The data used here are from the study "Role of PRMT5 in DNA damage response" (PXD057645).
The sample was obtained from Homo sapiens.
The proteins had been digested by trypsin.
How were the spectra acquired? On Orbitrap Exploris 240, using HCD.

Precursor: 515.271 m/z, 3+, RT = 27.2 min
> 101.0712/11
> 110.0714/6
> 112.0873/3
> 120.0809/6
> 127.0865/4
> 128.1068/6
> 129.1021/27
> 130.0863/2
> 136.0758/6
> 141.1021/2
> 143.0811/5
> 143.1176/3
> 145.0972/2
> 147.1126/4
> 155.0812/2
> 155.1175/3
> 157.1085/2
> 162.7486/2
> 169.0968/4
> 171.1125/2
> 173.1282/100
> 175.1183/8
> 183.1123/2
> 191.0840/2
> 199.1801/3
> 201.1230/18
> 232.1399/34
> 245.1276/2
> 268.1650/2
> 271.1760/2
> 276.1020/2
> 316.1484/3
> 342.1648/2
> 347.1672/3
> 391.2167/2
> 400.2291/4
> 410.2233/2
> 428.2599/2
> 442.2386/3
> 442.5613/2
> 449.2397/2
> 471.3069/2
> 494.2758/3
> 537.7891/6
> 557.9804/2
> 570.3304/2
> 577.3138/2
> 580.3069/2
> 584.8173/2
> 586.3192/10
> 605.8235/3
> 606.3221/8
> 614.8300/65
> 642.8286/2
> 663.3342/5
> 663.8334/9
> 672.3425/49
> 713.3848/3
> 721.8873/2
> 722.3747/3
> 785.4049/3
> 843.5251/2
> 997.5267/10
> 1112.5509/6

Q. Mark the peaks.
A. y1 +R (175.12); y2 +G (232.14); y3 +D (347.17); y8++ (494.28); y9++ +S (537.79); y10++ +P (586.32); y11++ +G (614.83); y11+++ (410.22); y12++ +D (672.34); b2 +TV (201.12); b3 +D (316.15); y1-H2O (157.11); y6-NH3 (785.40); y10-H2O++ (577.31); y11-H2O++ (605.82); y11-NH3++ (606.32); y12-H2O++ (663.33); y12-NH3++ (663.83); b2-H2O (183.11); a2 (173.13); GP-CO internal (127.09); GP internal (155.08); imm R-NH3 (112.09)

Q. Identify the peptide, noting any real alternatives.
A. TVDGPSGKLWRDGR - 99%